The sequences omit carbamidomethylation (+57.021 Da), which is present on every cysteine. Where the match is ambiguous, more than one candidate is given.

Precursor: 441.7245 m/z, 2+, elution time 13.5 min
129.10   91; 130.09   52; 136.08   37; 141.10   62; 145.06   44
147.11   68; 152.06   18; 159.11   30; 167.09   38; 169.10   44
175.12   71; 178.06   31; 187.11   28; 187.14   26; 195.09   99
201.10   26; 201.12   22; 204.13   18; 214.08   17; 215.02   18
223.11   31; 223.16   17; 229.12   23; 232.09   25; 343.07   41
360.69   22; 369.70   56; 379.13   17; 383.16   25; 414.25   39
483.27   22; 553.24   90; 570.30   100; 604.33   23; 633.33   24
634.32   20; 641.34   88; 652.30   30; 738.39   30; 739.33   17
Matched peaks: b2 (145.06), y1 (175.12), y8-H2O^2 (360.69), y8^2 (369.70), y5 (483.27), y6 (570.30), y7 (641.34), y8 (738.39)
Sequence: GSPASGPGPR
Probability correct: 0.99
Formula: C36H59N13O13
Calculated monoisotopic mass: 881.4355 Da
Precursor mass error: -1.2 ppm
Bonds covered: 5 of 9
Observed mass: 881.434 Da
Residues the ladder does not order: G1-S2, G6-P9

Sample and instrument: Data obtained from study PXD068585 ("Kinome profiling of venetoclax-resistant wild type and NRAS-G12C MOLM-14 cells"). Species: Homo sapiens. Conditions of this sample: strain: MOLM-14; material: cells; genotype: NRAS G12C; extract: multiplexed kinase inhibitor bead enrichment. Proteins were proteolysed with trypsin. The mass spectrometer used was Q Exactive HF, with HCD as the fragmentation method.